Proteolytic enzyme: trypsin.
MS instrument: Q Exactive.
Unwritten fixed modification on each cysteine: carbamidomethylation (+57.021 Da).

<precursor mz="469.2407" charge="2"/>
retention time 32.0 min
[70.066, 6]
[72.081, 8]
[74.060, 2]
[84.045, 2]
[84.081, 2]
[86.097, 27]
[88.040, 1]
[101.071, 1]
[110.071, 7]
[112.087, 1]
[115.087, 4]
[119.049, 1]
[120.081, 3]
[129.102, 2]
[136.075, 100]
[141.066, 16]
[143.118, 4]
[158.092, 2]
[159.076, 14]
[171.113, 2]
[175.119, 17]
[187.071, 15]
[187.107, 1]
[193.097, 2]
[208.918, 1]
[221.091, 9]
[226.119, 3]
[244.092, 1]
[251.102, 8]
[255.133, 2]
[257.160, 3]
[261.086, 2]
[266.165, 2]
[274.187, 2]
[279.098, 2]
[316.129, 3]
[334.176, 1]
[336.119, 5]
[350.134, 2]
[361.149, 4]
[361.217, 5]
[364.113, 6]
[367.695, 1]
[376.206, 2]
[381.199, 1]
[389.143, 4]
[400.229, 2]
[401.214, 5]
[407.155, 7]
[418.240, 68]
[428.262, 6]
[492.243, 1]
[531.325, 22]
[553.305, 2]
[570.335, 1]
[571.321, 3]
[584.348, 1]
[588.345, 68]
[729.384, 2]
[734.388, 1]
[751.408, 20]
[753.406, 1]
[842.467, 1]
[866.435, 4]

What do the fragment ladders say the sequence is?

Taking the precursor at m/z 469.2407 with its charge of 2+, we get a neutral mass of 936.467 Da.

Reading from the C-terminal end, the y series starts at water plus a proton (19.018):
y1 175.119: +156.101 = R
y2 274.187: +99.068 = V
y3 361.217: +87.030 = S
y4 418.240: +57.023 = G
y5 531.325: +113.085 = L/I
y6 588.345: +57.020 = G
y7 751.408: +163.063 = Y
y8 866.435: +115.027 = D
What remains between the final y ion and the whole peptide (MH+)? 71.04 = A

b ladder, starting at 1.007 for a proton, read from the N-terminus:
b ion 187.071: +186.064 = a gap, perhaps W, or A + D, or E + G
b ion 350.134: +163.063 = Y
b ion 407.155: +57.021 = G

We match the spectrum to ADYGIGSVR, calculated mass 936.466 Da. Telling L from I takes more than these masses.

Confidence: 99%
Fragment assignments: {"136.075": "Imm-Y", "588.345": "y6", "418.240": "y4", "86.097": "Imm-L/I", "531.325": "y5", "751.408": "y7", "175.119": "y1", "187.071": "b2", "159.076": "a2", "221.091": "internal YG", "251.102": "internal DY-CO", "72.081": "Imm-V", "407.155": "b4", "336.119": "internal DYG", "361.217": "y3", "401.214": "y4-NH3", "143.118": "internal GI-CO", "866.435": "y8", "389.143": "b4-H2O", "257.160": "y2-NH3", "571.321": "y6-NH3", "400.229": "y4-H2O", "193.097": "internal YG-CO", "158.092": "y1-NH3", "350.134": "b3", "279.098": "internal DY", "171.113": "internal GI", "274.187": "y2", "266.165": "y5++", "376.206": "y7++", "367.695": "y7-NH3++", "112.087": "Imm-R-NH3", "88.040": "Imm-D", "187.107": "internal SV", "334.176": "internal YGI", "570.335": "y6-H2O", "734.388": "y7-NH3"}